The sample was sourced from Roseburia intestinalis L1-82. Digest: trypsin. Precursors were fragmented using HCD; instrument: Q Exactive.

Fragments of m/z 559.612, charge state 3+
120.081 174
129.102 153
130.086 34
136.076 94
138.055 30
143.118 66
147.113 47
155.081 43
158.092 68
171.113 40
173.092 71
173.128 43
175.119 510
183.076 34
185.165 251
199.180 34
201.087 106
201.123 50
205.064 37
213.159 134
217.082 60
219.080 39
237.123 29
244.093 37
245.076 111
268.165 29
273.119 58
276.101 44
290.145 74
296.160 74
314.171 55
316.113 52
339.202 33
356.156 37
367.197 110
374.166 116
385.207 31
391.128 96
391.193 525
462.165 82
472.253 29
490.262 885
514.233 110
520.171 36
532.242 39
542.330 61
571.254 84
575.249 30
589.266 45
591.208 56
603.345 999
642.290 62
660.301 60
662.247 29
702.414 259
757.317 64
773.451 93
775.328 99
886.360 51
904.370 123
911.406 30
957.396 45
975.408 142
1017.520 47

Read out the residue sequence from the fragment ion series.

A neutral mass of 1675.814 Da follows from the precursor at m/z 559.612 with charge 3+.

y series read C-terminus first; origin at water plus a proton (19.018):
y1 175.119: +156.101 = R
y2 290.145: +115.026 = D
y3 391.193: +101.048 = T
y4 490.262: +99.069 = V
y5 603.345: +113.083 = L/I
y6 702.414: +99.069 = V
y7 773.451: +71.037 = A
y9 1017.520: +244.069 = a gap that may be D + E, or M(+15.99) + P (this step gives no order)
Beyond the last y ion, up to the whole peptide (MH+): 659.30 = residues not identified by this step

Beginning at a proton (1.007), read the b ions from the N-terminus:
b2 201.087: +200.080 = a gap that may be A + E (this step gives no order)
b3 314.171: +113.084 = L/I
b4 385.207: +71.036 = A
b5 532.242: +147.035 = M(+15.99)
b6 589.266: +57.024 = G
b7 660.301: +71.035 = A
b8 775.328: +115.027 = D
b9 904.370: +129.042 = E
b10 975.408: +71.038 = A

Sequence with mass gaps: <200.080>LAM(ox)GADEAVLVTDR. Read L as L or I.

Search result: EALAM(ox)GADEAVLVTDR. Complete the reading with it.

EA accounts for the 200.080 gap (calc. 200.080).
Total: 1675.809 Da calculated, 1675.814 Da from the precursor.

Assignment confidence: 0.99
Peak assignments:
143.118 AV-CO internal
158.092 y1-NH3
171.113 AV internal
173.092 a2
173.128 VT-CO internal
175.119 y1
183.076 b2-H2O
185.165 VL-CO internal
201.087 b2
201.123 VT internal
205.064 M(ox)G internal
213.159 VL internal
217.082 TD internal
219.080 AM(ox) internal
237.123 y4-NH3++
244.093 GAD internal
245.076 DE internal
273.119 y2-NH3
276.101 AM(ox)G internal
290.145 y2
296.160 b3-H2O
314.171 b3
316.113 ADE internal
367.197 b4-H2O
374.166 y3-NH3
385.207 b4
391.128 M(ox)GAD internal
391.193 y3
472.253 y4-H2O
490.262 y4
514.233 b5-H2O
532.242 b5
571.254 b6-H2O
589.266 b6
603.345 y5
642.290 b7-H2O
660.301 b7
702.414 y6
757.317 b8-H2O
773.451 y7
775.328 b8
886.360 b9-H2O
904.370 b9
911.406 b10-CH4SO
957.396 b10-H2O
975.408 b10
1017.520 y9